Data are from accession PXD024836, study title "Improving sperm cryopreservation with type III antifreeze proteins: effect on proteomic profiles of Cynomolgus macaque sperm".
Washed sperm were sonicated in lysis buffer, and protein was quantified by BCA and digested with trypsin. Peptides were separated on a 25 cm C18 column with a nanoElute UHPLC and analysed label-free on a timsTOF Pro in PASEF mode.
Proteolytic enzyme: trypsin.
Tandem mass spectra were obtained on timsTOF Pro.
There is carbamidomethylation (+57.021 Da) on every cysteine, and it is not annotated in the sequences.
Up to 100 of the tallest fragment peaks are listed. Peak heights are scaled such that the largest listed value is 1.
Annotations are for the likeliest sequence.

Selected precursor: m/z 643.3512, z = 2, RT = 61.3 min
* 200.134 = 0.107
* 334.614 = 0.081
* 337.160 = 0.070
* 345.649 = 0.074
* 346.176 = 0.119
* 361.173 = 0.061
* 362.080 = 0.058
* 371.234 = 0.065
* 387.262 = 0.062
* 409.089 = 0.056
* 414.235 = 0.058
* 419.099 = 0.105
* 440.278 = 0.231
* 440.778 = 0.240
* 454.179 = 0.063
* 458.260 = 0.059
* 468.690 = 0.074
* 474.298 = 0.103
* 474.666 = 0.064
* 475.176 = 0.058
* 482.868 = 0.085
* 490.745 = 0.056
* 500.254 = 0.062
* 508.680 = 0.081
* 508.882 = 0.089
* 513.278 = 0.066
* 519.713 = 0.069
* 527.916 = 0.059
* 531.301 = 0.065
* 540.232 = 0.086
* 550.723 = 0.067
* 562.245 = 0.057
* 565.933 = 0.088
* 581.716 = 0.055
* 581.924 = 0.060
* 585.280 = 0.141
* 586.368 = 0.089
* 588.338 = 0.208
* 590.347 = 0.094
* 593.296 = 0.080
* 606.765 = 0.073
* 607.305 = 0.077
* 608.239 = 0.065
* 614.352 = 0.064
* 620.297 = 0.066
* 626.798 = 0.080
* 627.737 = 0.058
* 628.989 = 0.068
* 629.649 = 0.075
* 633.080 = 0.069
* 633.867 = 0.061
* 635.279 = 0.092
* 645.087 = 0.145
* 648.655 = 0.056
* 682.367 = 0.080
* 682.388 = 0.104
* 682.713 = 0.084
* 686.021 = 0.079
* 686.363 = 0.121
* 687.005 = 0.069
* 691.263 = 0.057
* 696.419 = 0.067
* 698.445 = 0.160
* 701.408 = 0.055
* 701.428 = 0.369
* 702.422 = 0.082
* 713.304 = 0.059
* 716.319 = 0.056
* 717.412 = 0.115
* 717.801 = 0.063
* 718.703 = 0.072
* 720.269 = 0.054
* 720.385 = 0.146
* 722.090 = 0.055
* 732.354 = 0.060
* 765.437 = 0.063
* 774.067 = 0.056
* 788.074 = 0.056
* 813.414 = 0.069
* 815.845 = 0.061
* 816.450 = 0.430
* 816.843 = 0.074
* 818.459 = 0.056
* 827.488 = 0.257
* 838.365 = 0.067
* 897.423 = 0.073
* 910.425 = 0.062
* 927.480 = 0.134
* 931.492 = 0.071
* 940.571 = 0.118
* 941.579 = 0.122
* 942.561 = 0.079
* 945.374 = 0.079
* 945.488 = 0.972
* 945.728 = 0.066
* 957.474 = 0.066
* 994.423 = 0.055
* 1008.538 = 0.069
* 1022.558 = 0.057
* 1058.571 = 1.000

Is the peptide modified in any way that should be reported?
No reportable modification.

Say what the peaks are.
200.13: a2; 387.26: y3; 474.30: y4; 585.28: b5; 588.34: y5; 701.43: y6; 816.45: y7; 927.48: y8-H2O; 945.49: y8; 1058.57: y9

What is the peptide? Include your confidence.
NIIEDLNSVIR (0.99)
Likely co-fragmented peptide: SSGILEILTPVR [z=2] - 371.23: y3; 698.45: y6; 827.49: y7; 940.57: y8